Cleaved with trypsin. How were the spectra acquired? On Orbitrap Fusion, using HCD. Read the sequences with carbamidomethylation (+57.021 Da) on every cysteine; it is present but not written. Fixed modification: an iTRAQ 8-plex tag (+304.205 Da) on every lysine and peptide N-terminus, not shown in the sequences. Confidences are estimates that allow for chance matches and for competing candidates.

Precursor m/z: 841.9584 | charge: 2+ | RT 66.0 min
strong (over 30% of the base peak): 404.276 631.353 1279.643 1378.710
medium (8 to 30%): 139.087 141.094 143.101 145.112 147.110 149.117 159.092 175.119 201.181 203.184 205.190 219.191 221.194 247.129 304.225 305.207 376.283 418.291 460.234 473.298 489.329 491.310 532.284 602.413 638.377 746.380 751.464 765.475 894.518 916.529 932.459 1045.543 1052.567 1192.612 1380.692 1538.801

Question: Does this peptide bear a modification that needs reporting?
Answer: Negative.

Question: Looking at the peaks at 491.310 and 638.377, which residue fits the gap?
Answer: Peak-to-peak difference 147.067; matches phenylalanine (F), residue mass 147.068.

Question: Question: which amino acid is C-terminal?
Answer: Arginine, R.

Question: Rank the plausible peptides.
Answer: VSFLWDVGSGVGR
Match probability: 99%
Close rivals: none found

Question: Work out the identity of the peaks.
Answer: {"159.092": "immonium W", "175.119": "y1", "376.283": "a1", "473.298": "b2-H2O", "491.310": "b2", "532.284": "y6", "631.353": "y7", "638.377": "b3", "746.380": "y8", "751.464": "b4", "932.459": "y9", "1045.543": "y10", "1052.567": "b6", "1192.612": "y11", "1279.643": "y12"}